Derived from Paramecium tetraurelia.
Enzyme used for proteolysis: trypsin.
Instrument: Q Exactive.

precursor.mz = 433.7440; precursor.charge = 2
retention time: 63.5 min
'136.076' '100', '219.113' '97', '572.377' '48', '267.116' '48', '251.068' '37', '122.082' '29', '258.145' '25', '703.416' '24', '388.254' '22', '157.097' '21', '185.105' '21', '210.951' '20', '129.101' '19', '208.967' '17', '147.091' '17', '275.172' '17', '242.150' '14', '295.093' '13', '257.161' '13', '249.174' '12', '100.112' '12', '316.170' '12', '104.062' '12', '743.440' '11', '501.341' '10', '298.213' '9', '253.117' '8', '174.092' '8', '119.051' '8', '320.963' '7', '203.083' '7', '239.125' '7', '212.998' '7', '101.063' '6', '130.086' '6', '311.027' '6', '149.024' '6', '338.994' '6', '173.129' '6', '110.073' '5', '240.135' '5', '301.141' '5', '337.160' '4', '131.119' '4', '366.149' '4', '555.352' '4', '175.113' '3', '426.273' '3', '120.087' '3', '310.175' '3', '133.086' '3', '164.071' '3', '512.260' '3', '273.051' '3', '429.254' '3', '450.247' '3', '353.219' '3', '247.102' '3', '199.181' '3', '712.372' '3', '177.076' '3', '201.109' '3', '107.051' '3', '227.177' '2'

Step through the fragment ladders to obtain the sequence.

The precursor m/z of 433.7440 at charge 2+ translates to a neutral mass of 865.473 Da.

y series read C-terminus first; origin at water plus a proton (19.018):
y2 275.172: +256.154 = possibly K + Q
y3 388.254: +113.082 = L/I
y4 501.341: +113.087 = L/I
y5 572.377: +71.036 = A
y6 703.416: +131.039 = M
Taking the last y ion from MH+ leaves 163.06 = Y

These singly charged ions give only part of the sequence: YMALL[gap 256.154]. I and L are not distinguished.

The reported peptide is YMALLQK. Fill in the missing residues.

- QK: calculated 256.154, observed 256.154
The whole peptide comes to 865.473 Da, against 865.473 measured.

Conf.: 99%
Fragment assignments: 129.101 is y1-H2O, 130.086 is y1-NH3, 136.076 is Y immonium, 257.161 is y2-H2O, 258.145 is y2-NH3, 267.116 is a2, 275.172 is y2, 298.213 is internal ALL, 316.170 is internal MAL, 366.149 is b3, 388.254 is y3, 426.273 is internal ALLQ, 429.254 is internal MALL, 501.341 is y4, 555.352 is y5-NH3, 572.377 is y5, 703.416 is y6